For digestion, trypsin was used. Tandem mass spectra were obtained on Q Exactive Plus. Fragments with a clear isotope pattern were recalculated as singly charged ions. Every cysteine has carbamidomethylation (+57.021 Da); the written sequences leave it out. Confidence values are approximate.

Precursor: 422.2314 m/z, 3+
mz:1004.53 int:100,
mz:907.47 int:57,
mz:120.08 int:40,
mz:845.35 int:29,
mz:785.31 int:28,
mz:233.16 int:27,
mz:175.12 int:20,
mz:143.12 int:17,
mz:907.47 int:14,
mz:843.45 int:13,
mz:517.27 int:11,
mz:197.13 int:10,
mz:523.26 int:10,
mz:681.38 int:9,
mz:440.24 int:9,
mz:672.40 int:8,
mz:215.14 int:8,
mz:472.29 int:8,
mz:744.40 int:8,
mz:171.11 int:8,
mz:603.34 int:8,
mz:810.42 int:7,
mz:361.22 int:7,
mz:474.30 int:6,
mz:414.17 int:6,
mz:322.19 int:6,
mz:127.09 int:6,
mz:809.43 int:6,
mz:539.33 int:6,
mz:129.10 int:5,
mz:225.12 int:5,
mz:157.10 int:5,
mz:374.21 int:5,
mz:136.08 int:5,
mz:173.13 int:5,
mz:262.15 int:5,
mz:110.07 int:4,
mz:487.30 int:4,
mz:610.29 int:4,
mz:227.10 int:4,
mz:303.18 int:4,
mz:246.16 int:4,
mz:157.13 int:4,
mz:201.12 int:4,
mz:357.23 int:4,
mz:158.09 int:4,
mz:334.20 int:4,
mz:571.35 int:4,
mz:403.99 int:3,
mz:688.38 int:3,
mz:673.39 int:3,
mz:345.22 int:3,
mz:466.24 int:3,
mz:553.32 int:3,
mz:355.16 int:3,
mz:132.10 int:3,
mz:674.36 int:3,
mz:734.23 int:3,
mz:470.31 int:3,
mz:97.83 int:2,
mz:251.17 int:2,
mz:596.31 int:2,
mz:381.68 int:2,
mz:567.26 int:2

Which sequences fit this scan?
FLPPEQLHQR
Estimated probability: 99%

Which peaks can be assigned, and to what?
{"immonium H": 110.07, "immonium F": 120.08, "y1-17": 158.09, "y1": 175.12, "int. PE": 227.10, "a2": 233.16, "y2": 303.18, "int. PEQ": 355.16, "y3": 440.24, "y4": 553.32, "y5": 681.38, "y6": 810.42, "y7": 907.47, "y8": 1004.53}

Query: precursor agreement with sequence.
Since the calculated m/z is 422.2314, the error works out to 0.0 ppm.

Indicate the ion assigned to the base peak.
The ion observed at m/z 1004.53 is y8. It represents the last 8 residues (PPEQLHQR), charge 1+.

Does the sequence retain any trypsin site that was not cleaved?
No.

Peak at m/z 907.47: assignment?
That's y7 at m/z 907.47, in other words the last 7 residues (PEQLHQR), charge 1+.